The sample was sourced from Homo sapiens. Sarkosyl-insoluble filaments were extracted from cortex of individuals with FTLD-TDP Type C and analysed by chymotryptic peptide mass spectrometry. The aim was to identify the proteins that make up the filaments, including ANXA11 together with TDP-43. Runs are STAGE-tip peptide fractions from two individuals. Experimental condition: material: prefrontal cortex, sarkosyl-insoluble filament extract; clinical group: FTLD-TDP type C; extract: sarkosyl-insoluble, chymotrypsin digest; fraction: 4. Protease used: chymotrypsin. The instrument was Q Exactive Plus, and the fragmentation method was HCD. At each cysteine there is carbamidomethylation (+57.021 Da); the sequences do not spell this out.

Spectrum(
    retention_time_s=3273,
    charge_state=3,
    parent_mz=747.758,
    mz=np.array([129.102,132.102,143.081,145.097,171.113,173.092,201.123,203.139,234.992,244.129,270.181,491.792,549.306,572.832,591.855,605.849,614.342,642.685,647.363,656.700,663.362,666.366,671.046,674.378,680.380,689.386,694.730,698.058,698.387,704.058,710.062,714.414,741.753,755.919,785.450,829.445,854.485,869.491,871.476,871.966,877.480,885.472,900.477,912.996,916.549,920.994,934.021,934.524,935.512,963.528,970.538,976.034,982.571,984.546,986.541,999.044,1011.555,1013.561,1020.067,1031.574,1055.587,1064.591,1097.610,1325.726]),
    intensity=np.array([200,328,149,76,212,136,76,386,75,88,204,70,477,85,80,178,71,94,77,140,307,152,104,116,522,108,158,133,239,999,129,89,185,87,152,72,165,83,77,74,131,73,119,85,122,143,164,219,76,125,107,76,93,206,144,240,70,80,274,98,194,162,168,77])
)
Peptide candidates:
#1 IGVVNRSQKDIDGKKDITAAL	0.99
Modified residues: none
Formula: C96H169N29O32
Bond coverage: 14 of 20
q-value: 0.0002
Protein match: Dynamin-1 (DNM1, Q05193)
Protein's organism: Homo sapiens
Precursor neutral mass: 2240.252 Da
Order taken from the database: V4-Q8, G13-K14, K15-D16
Fragment matches: 132.102 y1 +L, 203.139 y2 +A, 916.549 y9, 1031.574 y10 +D, 572.832 y11++ +I, 986.541 y18++, 1064.591 y20++ +GV, 710.062 y20+++, 171.113 b2 +IG, 270.181 b3 +V, 854.485 b8, 982.571 b9 +K, 491.792 b9++, 1097.610 b10 +D, 549.306 b10++, 605.849 b11++ +I, 1325.726 b12 +D, 663.362 b12++, 755.919 b14++ +GK, 877.480 b16++ +KD, 934.021 b17++ +I, 984.546 b18++ +T, 1020.067 b19++ +A, 1055.587 b20++ +A, 1013.561 y10-H2O, 871.476 y16-NH3++, 976.034 b18-NH3++, 1011.555 b19-NH3++, 741.753 p-H2O+++, 143.081 internal AA, 145.097 internal TA-CO, 173.092 internal TA, 244.129 internal KD, 934.524 b17++ isotope